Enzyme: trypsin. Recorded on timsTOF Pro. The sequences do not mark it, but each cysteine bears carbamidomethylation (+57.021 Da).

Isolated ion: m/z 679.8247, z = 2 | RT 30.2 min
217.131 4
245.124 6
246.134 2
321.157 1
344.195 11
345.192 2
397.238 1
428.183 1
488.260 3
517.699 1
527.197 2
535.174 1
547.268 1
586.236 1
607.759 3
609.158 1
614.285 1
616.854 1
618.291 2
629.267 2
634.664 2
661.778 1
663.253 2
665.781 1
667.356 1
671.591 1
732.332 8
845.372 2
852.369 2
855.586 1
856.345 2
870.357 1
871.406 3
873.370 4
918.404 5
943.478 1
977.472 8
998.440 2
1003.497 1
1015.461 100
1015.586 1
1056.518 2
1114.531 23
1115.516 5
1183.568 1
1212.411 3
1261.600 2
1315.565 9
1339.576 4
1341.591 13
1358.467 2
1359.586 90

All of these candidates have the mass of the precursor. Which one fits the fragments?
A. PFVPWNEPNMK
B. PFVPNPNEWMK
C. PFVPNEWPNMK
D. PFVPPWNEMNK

A
Matching b and y ions: 8 for A, 6 for B, 6 for C and 6 for D.

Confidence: 99%
Assignments: 217.131 = a_2 | 245.124 = b_2 | 344.195 = b_3 | 618.291 = y_5 | 732.332 = y_6 | 918.404 = y_7 | 998.440 = y_8-17 | 1015.461 = y_8 | 1114.531 = y_9 | 1261.600 = y_10